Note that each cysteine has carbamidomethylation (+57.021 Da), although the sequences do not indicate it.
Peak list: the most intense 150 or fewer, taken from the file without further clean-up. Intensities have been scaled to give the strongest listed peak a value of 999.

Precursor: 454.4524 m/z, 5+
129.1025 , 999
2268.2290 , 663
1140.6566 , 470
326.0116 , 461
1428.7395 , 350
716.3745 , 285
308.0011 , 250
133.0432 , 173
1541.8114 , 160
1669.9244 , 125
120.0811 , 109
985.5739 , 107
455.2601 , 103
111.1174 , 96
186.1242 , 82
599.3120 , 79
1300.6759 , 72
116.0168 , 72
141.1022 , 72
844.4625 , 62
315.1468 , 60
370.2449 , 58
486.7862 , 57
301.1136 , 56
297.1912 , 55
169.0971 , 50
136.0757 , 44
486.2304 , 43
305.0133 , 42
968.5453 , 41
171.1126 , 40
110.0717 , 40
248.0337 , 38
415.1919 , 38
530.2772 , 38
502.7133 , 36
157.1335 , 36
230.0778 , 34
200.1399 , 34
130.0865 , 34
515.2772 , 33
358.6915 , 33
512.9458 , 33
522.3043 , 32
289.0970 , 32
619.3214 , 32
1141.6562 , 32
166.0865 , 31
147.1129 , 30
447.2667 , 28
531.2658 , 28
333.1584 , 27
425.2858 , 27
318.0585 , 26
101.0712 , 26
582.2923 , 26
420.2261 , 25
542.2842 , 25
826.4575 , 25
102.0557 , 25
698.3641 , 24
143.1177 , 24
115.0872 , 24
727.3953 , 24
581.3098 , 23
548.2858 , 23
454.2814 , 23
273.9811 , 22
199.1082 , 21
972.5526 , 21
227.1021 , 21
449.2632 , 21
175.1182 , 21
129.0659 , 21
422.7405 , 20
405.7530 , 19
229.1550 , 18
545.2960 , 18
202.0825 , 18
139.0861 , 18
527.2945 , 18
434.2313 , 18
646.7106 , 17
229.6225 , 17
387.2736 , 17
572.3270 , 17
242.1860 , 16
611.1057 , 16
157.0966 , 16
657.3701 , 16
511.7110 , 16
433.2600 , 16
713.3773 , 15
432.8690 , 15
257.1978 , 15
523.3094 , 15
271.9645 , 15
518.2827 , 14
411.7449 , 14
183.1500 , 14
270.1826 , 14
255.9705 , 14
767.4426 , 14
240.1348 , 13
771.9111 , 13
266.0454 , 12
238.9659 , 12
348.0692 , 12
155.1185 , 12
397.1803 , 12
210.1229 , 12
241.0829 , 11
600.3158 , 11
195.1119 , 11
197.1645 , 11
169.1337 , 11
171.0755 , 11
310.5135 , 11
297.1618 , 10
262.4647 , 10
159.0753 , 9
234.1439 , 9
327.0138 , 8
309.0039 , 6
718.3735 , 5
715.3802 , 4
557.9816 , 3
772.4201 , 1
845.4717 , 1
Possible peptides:
1) GKNDAIKIGACPAKKPAQCLK (confidence 0.99)
Modifications: only the fixed ones; Calculated monoisotopic mass: 2267.2242 Da; Precursor mass error: +0.6 ppm; Explained intensity: 62%; Cleavages seen: 17 of 20; Order not fixed by the main ion series: G1-K2, N3-D4, C19-L20
Fragment assignments:
m/z 101.07: imm Q
m/z 129.10: y1-18
m/z 130.09: y1-17
m/z 133.04: imm C(cam)
m/z 147.11: y1
m/z 169.10: b2-17
m/z 186.12: b2
m/z 242.19: y2-18
m/z 289.10: internal GAC
m/z 297.19: internal PAK
m/z 301.11: internal NDA
m/z 358.69: y6(2+)
m/z 370.24: internal KIGA
m/z 397.18: b4-18
m/z 411.74: b8-18(2+)
m/z 415.19: b4
m/z 420.23: y3
m/z 422.74: y7(2+)
m/z 425.29: internal PAKK
m/z 434.23: y11(3+)
m/z 449.26: b9(2+)
m/z 486.23: b5
m/z 486.79: y8(2+)
m/z 518.28: b15(3+)
m/z 522.30: y9(2+)
m/z 530.28: y4-18
m/z 531.27: y4-17
m/z 548.29: y4
m/z 581.31: b6-18
m/z 582.29: b6-17
m/z 599.31: b6
m/z 600.32: b6 isotope
m/z 619.32: y5
m/z 716.37: y6
m/z 727.40: b7
m/z 844.46: y7
m/z 845.47: y7 isotope
m/z 968.55: b10
m/z 972.55: y8
m/z 1140.66: y10
m/z 1141.66: y10 isotope
m/z 1300.68: y11
m/z 1428.74: y13
m/z 1541.81: y14
m/z 1669.92: y15
m/z 2268.23: parent

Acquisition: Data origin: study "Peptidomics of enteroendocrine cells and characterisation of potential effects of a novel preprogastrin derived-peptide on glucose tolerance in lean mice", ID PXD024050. Organism of origin: Mus musculus. The peptides under study were measured in the absence of a protease digestion step. What were the spectra measured on? Q Exactive.